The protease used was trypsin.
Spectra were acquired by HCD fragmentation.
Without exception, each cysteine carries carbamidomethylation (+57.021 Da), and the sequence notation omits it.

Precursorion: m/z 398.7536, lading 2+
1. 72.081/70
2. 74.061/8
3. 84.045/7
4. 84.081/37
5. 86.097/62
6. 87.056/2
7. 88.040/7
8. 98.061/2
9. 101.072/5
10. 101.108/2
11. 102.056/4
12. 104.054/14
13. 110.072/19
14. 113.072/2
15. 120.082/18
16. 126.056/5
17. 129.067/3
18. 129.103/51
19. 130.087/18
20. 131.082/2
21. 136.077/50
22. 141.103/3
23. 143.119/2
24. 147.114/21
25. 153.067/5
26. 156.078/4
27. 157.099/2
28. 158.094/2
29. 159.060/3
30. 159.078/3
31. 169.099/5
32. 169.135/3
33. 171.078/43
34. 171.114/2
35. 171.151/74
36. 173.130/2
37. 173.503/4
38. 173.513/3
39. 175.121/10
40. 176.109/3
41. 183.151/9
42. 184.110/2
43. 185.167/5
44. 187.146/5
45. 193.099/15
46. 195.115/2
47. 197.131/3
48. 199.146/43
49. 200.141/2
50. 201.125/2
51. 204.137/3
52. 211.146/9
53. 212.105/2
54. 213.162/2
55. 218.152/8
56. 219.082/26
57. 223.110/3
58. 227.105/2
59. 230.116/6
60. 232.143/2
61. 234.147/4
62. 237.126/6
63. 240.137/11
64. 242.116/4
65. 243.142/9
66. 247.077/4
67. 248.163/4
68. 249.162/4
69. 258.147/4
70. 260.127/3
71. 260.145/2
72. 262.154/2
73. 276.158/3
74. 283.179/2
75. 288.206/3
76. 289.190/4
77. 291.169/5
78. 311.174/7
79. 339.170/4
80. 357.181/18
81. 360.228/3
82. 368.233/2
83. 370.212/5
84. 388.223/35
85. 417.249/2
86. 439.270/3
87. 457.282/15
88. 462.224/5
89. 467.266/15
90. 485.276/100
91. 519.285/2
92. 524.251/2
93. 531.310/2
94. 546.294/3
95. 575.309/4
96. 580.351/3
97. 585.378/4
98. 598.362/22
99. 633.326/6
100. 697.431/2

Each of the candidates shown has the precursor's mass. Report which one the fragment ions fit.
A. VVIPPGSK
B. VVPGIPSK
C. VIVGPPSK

Option A. Matched ions (b and y): 9 for A, 5 for B and 6 for C.

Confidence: 0.99
Ion assignments: 72.081 [imm V], 84.081 [imm K-17], 86.097 [imm L/I], 101.108 [imm K], 129.103 [y1-18], 130.087 [y1-17], 147.114 [y1], 171.151 [a2], 183.151 [internal IP-28], 185.167 [internal VI-28], 195.115 [internal PP], 199.146 [b2], 211.146 [internal IP], 213.162 [internal VI], 234.147 [y2], 242.116 [internal PGS], 243.142 [y5^2], 291.169 [y3], 339.170 [internal PPGS], 370.212 [y4-18], 388.223 [y4], 467.266 [y5-18], 485.276 [y5], 580.351 [y6-18], 598.362 [y6], 697.431 [y7]